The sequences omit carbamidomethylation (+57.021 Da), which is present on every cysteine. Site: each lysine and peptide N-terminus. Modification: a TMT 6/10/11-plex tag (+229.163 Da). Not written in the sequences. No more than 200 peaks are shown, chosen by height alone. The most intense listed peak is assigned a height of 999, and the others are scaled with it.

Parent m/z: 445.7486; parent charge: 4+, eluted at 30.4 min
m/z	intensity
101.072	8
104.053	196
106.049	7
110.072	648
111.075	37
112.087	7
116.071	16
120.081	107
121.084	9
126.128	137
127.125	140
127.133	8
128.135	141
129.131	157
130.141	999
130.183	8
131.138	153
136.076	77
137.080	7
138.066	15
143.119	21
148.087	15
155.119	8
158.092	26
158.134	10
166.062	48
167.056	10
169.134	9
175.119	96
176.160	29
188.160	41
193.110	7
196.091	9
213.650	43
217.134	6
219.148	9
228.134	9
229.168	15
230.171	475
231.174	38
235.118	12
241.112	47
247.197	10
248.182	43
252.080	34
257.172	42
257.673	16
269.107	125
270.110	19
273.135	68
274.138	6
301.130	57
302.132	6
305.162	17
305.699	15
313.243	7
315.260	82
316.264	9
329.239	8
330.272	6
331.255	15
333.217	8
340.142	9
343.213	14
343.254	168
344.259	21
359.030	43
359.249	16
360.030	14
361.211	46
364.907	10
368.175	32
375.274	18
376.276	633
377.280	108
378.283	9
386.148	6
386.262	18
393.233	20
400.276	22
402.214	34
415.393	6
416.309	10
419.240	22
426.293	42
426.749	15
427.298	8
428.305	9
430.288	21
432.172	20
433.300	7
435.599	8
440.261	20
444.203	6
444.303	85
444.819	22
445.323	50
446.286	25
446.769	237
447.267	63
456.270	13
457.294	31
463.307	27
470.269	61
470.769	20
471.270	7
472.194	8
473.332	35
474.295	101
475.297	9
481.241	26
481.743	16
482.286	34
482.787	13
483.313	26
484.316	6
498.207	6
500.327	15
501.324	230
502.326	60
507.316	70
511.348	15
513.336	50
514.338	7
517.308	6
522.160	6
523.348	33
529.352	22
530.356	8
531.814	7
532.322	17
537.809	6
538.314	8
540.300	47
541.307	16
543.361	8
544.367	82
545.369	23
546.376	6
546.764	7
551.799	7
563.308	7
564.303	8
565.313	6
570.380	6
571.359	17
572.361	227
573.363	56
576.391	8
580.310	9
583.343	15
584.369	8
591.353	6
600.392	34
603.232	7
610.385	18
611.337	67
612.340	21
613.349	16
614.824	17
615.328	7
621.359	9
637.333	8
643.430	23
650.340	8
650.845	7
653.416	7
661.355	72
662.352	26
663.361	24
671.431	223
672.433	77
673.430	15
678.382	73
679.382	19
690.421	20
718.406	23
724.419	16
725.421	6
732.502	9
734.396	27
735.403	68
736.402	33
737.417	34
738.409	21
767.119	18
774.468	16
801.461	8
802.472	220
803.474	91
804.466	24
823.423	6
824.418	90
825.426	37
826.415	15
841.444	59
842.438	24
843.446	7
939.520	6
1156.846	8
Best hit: LTGAVMHYGNMK, 0.99
Molecular formula: C73[13C]8H132N18[15N]2O20S2
Error: +4.2 ppm
Matched intensity: 70%
Bond coverage: 10 of 11
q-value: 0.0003
Order taken from the database: T2-G3
Identified fragments: 104.053 = immonium M | 110.072 = immonium H | 111.075 = immonium H isotope | 126.128 = tag reporter | 127.125 = tag reporter | 127.133 = tag reporter | 128.135 = tag reporter | 129.131 = tag reporter | 130.141 = tag reporter | 131.138 = tag reporter | 136.076 = immonium Y | 137.080 = immonium Y isotope | 228.134 = internal GAV | 230.171 = cleaved tag | 231.174 = cleaved tag isotope | 241.112 = internal MH-CO | 269.107 = internal MH | 270.110 = internal MH isotope | 273.135 = internal HY-CO | 274.138 = internal HY-CO isotope | 301.130 = internal HY | 302.132 = internal HY isotope | 315.260 = a1+ | 316.264 = a1+ isotope | 343.254 = b1+ | 344.259 = b1+ isotope | 359.249 = y1-NH3+ | 368.175 = internal VMH | 376.276 = y1+ | 377.280 = y1+ isotope | 378.283 = y1+ 2nd isotope | 416.309 = a2+ | 426.293 = b2-H2O+ | 427.298 = b2-H2O+ isotope | 432.172 = internal MHY | 470.269 = b7++ | 470.769 = b7++ isotope | 471.270 = b7++ 2nd isotope | 472.194 = internal HYGN | 473.332 = a3+ | 481.241 = y6-NH3++ | 481.743 = y6-NH3++ isotope | 483.313 = b3-H2O+ | 484.316 = b3-H2O+ isotope | 501.324 = b3+ | 502.326 = b3+ isotope | 507.316 = y2+ | 544.367 = a4+ | 545.369 = a4+ isotope | 546.376 = a4+ 2nd isotope | 546.764 = y7-NH3++ | 551.799 = b8++ | 572.361 = b4+ | 573.363 = b4+ isotope | 580.310 = b9++ | 621.359 = y3+ | 637.333 = b10++ | 643.430 = a5+ | 653.416 = b5-H2O+ | 661.355 = y4-NH3+ | 662.352 = y4-NH3+ isotope | 671.431 = b5+ | 672.433 = b5+ isotope | 678.382 = y4+ | 679.382 = y4+ isotope | 802.472 = b6+ | 803.474 = b6+ isotope | 824.418 = y5-NH3+ | 825.426 = y5-NH3+ isotope | 841.444 = y5+

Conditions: Sample source (organism): Homo sapiens. Experimental condition: run type: fraction series; material: synovial tissue; mixed groups: rheumatoid arthritis pools and osteoarthritis pools; extract: high pH reversed-phase peptide fraction. The peptides come from proteins digested with trypsin. MS2 spectra: HCD, acquired on Q Exactive.